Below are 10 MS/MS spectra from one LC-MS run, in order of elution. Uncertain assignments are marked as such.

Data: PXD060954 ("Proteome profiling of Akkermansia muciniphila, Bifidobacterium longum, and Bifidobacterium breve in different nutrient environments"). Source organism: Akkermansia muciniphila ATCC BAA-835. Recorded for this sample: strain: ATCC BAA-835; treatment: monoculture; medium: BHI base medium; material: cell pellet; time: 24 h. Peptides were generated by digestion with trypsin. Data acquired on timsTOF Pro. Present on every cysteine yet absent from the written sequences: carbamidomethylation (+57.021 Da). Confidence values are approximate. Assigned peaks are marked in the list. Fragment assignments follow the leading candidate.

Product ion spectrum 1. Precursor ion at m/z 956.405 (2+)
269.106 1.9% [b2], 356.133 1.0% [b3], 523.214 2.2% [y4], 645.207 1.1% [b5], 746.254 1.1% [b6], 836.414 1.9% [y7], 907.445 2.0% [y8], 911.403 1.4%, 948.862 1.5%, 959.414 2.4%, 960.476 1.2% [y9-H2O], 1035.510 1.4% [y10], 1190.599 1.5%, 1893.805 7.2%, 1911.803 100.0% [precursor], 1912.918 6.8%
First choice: MHSCETMGAATVICTDK (0.80) / M(ox)HACETMGAATVICTDK (0.05)
More than one peptide fits the precursor and some of the fragments.

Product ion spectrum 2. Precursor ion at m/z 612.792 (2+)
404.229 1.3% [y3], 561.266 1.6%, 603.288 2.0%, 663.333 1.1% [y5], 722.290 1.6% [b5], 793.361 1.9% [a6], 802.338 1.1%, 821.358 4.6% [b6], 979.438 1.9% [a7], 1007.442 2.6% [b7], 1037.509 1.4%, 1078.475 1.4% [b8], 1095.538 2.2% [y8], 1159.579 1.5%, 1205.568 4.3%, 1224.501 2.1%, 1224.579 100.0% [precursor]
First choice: ERFECVWAK (0.90)
Calculated mass: 1223.5757 Da
Order not shown by the fragments: R2-E4

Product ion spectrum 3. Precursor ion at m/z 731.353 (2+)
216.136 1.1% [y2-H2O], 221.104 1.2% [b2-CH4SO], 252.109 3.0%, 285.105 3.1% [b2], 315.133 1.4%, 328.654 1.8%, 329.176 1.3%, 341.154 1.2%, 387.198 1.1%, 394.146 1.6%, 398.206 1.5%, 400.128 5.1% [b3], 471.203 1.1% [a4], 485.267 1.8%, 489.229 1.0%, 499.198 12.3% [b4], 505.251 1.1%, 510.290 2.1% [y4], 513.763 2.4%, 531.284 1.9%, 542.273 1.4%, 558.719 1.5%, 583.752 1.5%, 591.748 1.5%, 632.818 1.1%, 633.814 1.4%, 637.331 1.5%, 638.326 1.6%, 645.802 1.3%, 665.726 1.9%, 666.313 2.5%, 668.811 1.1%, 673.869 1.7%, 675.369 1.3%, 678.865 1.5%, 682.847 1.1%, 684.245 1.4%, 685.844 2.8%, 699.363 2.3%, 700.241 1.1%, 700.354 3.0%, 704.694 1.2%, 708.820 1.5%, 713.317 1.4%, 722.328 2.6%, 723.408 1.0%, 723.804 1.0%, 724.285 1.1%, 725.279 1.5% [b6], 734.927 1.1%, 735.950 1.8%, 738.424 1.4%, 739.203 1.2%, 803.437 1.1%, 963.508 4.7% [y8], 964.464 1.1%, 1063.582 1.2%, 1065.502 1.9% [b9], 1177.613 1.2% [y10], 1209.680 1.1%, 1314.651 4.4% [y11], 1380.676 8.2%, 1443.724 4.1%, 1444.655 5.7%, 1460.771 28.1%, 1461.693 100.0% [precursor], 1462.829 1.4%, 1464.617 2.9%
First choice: M(ox)HDVPENLLYSK (0.90)
Calculated mass: 1460.6970 Da
Order not shown by the fragments: P5-E6, N7-L8, Y10-K12

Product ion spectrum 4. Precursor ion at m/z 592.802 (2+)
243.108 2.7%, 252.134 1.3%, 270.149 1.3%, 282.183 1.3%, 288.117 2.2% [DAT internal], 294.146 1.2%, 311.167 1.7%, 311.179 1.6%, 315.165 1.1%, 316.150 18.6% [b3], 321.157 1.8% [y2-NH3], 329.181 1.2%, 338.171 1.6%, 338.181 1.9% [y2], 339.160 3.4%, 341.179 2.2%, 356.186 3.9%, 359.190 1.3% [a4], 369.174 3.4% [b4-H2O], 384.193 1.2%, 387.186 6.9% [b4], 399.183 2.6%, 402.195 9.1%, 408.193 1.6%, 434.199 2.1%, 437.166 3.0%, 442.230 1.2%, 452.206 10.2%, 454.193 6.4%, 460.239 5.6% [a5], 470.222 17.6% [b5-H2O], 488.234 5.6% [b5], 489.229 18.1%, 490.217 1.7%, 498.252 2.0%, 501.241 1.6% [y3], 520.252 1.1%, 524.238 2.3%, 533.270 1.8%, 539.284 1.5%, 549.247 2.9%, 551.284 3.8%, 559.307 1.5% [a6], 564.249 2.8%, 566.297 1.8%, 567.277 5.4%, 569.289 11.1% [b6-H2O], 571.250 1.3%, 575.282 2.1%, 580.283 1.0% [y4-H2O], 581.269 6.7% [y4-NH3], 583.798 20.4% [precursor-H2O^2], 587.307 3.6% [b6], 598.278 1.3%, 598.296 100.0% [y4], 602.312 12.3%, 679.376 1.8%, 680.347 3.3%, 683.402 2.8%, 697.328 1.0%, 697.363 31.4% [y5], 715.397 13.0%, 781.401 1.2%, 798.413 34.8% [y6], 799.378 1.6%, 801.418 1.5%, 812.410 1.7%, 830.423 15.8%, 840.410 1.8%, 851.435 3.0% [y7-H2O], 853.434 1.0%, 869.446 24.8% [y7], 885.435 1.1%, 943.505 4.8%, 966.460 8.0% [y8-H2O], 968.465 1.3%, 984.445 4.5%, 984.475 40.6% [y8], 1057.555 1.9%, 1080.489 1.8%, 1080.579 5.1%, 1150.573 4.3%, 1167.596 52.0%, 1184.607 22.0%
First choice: SLDATVPYYR (0.99)
Calculated mass: 1183.5873 Da
Order not shown by the fragments: S1-L2, Y9-R10

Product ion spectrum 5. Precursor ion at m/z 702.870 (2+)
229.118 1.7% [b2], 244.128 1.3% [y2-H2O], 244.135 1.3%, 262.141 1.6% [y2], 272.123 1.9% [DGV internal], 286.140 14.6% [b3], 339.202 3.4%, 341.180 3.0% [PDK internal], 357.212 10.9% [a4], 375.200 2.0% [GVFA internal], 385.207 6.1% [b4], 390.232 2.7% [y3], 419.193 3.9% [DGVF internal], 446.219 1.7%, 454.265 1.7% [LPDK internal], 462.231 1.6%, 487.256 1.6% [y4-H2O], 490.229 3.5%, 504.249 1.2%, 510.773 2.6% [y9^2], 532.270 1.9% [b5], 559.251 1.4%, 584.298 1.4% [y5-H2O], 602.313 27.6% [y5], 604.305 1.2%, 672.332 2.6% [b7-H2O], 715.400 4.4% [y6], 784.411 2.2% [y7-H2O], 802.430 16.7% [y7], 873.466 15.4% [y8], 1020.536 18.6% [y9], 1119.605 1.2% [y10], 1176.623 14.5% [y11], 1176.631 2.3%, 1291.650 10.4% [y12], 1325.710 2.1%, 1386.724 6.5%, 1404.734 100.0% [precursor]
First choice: IDGVFASLPDKDK (0.99)
Calculated mass: 1403.7296 Da
Order not shown by the fragments: P9-D10, D12-K13

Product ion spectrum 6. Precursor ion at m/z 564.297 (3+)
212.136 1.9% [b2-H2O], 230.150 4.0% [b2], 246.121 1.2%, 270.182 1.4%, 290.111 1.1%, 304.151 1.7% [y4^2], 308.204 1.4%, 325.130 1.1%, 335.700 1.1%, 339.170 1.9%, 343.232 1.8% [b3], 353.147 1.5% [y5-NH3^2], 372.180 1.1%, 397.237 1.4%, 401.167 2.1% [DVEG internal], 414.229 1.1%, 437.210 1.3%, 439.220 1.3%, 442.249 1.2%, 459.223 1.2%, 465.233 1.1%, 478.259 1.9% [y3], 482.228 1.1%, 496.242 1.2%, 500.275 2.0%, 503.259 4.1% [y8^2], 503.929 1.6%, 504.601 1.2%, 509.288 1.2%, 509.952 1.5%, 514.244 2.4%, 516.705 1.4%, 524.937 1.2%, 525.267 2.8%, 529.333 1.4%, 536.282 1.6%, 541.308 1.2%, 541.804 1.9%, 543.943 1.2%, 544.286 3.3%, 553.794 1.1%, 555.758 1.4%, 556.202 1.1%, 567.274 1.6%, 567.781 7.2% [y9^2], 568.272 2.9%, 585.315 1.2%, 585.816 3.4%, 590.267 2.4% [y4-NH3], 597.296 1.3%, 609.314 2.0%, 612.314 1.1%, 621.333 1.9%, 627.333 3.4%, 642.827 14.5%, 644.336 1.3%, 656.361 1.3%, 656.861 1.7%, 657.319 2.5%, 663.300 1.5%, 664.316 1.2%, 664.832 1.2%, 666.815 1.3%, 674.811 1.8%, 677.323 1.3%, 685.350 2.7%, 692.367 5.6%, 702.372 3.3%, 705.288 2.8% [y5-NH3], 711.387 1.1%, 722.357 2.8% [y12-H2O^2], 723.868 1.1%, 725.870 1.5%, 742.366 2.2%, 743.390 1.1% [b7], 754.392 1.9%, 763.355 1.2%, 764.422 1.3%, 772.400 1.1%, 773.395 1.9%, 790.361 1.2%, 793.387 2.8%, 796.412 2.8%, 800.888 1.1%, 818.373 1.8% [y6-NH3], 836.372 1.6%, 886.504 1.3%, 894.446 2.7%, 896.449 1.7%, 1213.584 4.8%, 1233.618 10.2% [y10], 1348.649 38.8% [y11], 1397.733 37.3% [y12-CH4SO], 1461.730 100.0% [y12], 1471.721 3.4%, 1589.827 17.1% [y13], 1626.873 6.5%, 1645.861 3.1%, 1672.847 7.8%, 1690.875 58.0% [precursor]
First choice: TKLDVEGILDEM(ox)RR (0.99)
Calculated mass: 1689.8720 Da
Order not shown by the fragments: I8-D10, M12-R14

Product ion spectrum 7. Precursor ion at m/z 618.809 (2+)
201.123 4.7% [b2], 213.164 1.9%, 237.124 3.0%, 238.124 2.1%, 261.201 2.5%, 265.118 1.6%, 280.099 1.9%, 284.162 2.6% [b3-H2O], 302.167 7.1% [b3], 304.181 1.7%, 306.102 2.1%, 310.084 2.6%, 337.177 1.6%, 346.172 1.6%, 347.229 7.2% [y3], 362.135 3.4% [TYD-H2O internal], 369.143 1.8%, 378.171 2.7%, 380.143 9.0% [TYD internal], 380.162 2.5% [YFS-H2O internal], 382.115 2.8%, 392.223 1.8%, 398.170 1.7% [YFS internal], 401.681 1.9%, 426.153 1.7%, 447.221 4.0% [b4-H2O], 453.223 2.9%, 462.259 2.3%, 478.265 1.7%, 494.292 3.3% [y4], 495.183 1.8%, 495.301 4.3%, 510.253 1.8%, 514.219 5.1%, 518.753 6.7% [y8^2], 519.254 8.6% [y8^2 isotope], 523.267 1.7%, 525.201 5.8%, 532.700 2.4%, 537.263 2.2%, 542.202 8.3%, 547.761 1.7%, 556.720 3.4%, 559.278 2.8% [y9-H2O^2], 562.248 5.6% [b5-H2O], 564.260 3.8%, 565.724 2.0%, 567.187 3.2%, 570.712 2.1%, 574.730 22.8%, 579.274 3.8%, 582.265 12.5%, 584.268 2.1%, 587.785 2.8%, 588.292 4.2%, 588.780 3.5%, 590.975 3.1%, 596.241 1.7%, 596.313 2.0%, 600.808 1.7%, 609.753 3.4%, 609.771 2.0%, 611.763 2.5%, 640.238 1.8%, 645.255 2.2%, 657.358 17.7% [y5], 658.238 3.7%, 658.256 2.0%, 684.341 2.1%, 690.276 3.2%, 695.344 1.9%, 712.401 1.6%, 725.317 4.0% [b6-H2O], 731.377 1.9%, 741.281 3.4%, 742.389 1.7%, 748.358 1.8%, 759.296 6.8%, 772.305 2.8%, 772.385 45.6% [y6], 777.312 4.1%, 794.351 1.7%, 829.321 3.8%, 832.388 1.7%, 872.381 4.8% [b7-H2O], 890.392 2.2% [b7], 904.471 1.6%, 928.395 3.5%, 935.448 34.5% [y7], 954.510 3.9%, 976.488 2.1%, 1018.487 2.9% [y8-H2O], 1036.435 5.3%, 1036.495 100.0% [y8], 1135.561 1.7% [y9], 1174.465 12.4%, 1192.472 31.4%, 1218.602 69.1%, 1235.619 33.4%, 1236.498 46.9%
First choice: TVTYDYFSIK (0.99)
Calculated mass: 1235.6074 Da
Order not shown by the fragments: S8-K10

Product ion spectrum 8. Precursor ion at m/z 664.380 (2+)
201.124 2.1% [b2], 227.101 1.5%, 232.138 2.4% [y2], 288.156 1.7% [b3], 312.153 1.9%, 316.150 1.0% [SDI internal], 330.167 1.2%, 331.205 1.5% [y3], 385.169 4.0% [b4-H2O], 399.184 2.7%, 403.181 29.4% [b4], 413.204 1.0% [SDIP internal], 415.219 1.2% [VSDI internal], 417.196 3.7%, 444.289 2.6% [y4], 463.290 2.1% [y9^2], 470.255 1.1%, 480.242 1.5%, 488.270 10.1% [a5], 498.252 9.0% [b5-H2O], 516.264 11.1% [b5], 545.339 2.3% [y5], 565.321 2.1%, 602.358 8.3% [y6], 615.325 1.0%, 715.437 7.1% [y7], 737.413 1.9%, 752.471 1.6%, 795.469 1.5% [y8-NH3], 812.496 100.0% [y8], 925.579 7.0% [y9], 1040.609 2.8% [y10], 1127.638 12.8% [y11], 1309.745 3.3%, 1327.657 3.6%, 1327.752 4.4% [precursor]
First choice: TVSDIPLGTLVGR (0.99)
Calculated mass: 1326.7507 Da
Order not shown by the fragments: T1-V2, G12-R13

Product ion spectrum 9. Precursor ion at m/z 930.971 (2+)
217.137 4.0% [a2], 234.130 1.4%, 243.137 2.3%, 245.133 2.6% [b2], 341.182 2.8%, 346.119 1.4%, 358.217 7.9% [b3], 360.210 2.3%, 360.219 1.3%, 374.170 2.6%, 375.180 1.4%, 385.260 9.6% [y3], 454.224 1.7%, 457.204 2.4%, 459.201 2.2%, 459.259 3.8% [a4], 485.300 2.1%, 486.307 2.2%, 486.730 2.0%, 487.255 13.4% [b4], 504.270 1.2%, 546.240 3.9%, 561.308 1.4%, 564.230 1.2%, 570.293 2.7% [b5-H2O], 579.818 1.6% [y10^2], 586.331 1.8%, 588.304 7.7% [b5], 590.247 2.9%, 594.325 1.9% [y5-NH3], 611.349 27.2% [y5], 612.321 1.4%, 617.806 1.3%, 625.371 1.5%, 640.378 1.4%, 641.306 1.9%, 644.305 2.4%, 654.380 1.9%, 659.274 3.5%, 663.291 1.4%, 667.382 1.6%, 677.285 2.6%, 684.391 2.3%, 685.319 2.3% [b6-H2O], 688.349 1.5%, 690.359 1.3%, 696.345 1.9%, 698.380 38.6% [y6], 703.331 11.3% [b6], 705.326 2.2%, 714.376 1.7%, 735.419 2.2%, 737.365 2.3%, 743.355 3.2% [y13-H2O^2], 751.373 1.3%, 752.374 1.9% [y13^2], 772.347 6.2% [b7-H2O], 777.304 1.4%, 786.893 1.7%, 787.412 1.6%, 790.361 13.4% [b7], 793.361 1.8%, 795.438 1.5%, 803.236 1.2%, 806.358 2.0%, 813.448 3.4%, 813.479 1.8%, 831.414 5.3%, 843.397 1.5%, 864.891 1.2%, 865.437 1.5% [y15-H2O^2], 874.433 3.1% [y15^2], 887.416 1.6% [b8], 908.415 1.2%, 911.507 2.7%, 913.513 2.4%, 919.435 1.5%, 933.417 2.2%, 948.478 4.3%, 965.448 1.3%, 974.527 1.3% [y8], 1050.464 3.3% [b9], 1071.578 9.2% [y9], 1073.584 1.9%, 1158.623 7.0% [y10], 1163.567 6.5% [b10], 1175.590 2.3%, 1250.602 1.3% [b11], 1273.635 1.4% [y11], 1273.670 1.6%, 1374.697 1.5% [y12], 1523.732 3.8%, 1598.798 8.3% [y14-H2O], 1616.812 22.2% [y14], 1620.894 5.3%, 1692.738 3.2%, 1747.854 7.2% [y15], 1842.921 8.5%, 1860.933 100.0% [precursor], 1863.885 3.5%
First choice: IMLETDSPYLSPEPLR (0.99)
Calculated mass: 1859.9339 Da
Order not shown by the fragments: P12-E13, P14-R16

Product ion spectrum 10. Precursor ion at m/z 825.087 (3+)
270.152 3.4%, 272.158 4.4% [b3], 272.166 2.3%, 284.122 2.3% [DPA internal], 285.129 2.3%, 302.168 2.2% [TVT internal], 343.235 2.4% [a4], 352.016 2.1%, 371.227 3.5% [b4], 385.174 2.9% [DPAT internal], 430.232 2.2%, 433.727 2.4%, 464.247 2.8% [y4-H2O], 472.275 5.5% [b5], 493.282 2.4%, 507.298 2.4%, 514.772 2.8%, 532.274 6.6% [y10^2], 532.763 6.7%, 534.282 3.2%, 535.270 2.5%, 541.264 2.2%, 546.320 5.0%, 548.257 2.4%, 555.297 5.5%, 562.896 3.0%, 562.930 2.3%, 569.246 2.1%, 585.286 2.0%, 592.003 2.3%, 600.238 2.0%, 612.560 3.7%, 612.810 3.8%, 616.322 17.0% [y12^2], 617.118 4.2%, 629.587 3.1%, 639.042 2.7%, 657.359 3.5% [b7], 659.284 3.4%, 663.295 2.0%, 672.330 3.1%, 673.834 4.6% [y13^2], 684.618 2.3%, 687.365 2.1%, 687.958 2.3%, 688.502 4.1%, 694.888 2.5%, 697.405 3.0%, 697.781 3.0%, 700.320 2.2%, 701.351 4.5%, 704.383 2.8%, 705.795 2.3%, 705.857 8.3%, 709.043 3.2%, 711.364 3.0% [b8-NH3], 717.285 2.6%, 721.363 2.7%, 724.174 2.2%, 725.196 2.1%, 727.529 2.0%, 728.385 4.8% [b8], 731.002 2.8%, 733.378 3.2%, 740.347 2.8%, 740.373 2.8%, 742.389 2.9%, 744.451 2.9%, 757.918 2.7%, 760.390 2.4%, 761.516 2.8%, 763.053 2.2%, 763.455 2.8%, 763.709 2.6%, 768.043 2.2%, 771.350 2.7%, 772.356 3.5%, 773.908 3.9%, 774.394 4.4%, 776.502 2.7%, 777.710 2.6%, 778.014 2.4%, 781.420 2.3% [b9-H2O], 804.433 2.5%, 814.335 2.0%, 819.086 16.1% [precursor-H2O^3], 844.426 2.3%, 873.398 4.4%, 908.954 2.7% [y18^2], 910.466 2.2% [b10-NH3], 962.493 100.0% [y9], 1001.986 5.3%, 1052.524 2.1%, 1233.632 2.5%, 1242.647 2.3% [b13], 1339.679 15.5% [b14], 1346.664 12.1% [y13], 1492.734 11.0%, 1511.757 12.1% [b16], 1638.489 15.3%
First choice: AVTVTGQAAQTVDPATPPTGQAYTK (0.90)
Calculated mass: 2472.2496 Da
Order not shown by the fragments: A1-T3, G6-Q7, A9-V12, P17-K25